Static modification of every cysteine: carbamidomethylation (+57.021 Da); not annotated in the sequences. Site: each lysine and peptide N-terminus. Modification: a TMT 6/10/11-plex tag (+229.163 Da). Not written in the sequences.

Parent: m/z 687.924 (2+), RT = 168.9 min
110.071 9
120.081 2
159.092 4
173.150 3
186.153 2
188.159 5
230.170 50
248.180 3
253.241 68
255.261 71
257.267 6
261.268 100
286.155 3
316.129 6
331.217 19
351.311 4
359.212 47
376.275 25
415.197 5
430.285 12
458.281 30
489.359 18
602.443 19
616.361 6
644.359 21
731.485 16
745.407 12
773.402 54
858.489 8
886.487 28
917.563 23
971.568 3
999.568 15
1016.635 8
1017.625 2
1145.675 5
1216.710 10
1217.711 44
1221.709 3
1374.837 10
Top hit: EVWELLK
Confidence in the match: confident
Lower-ranked matches: nothing close
Theoretical neutral mass: 1373.8324 Da | Intensity explained: 57% | Backbone bonds with an ion: 6 of 6 | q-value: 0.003 | Protein match: Androglobin (MGAL_10B065436, A0A8B6EPP0) | Protein positions: 287-293 | Protein's organism: Mytilus galloprovincialis | Measured neutral mass: 1373.833 Da
Annotated peaks: 159.092 (imm W); 230.170 (intact tag); 286.155 (int VW); 316.129 (int WE); 331.217 (a(1)); 359.212 (b(1)); 376.275 (y(1)); 415.197 (int VWE); 430.285 (a(2)); 458.281 (b(2)); 489.359 (y(2)); 602.443 (y(3)); 616.361 (a(3)); 644.359 (b(3)); 731.485 (y(4)); 745.407 (a(4)); 773.402 (b(4)); 858.489 (a(5)); 886.487 (b(5)); 917.563 (y(5)); 971.568 (a(6)); 999.568 (b(6)); 1016.635 (y(6)); 1374.837 (precursor)

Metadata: The sample was taken from Mytilus galloprovincialis. Conditions of this sample: run type: fraction series; material: gills; mixed conditions: control, solvent control (acetone) and TDCPP 10 µg/L at 7 and 28 days; extract: high pH reversed-phase peptide fraction; fraction: fraction 5. The digestion used trypsin. Mass spectrometer: LTQ Orbitrap Elite.